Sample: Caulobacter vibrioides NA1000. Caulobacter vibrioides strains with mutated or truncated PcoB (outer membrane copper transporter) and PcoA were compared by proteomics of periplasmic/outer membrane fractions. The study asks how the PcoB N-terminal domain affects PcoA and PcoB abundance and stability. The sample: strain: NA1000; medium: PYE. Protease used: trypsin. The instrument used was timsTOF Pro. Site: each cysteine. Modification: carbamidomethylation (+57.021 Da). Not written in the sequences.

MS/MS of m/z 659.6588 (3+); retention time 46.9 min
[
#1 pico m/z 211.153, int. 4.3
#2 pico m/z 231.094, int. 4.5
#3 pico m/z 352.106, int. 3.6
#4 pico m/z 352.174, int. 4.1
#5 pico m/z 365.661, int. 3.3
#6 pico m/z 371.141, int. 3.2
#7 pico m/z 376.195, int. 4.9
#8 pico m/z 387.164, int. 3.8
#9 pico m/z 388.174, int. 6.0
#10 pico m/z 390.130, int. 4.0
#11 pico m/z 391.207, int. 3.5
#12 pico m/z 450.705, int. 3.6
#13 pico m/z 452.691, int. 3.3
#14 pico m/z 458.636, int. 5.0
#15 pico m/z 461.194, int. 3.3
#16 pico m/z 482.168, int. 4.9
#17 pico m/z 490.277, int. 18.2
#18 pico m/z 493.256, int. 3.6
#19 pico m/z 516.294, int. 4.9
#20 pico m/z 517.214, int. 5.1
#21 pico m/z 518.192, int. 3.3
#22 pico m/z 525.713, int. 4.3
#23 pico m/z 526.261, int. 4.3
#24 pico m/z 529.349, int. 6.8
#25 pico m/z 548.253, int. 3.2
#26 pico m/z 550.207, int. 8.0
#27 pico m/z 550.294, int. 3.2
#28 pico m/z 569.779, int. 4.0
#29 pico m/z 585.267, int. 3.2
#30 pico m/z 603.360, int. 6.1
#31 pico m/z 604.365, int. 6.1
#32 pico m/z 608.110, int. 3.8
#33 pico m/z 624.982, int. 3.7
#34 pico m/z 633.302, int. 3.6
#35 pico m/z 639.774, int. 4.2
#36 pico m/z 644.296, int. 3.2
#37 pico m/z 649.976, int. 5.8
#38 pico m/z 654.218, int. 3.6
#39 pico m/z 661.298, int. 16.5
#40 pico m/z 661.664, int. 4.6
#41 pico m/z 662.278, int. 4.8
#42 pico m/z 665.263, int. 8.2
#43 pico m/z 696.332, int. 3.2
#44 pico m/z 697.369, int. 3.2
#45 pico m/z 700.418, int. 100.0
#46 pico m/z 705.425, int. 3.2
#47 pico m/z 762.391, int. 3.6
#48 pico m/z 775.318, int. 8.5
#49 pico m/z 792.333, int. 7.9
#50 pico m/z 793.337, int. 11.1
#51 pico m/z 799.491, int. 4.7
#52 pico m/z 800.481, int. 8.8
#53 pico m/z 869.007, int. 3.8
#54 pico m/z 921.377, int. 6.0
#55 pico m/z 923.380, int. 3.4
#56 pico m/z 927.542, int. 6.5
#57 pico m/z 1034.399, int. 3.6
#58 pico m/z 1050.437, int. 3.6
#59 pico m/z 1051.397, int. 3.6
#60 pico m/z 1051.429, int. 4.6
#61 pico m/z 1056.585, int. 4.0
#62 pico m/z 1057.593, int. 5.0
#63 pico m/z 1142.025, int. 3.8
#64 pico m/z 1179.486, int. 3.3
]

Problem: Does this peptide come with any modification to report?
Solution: No, there is none to report.

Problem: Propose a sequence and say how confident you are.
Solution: {"QQFEQMEEQVPLMLAR": 0.99}

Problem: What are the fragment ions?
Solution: {"y4": 490.277, "y5": 603.360, "y6": 700.418, "y7": 799.491, "y8": 927.542, "y9": 1056.585, "b5": 661.298, "b6": 792.333, "b7": 921.377, "b8": 1050.437, "b3-NH3": 387.164, "b6-NH3": 775.318, "a3": 376.195, "a5": 633.302, "int(MEE)": 390.130, "int(EQME)": 518.192, "y9 M+1": 1057.593}

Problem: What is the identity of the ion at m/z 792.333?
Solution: Peak m/z 792.333 -> b6: the first 6 residues (QQFEQM), charge 1+.

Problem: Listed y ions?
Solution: y4, y5, y6, y7, y8 and y9.

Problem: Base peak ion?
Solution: At m/z 700.418 the ion is y6, which denotes the last 6 residues (PLMLAR), charge 1+.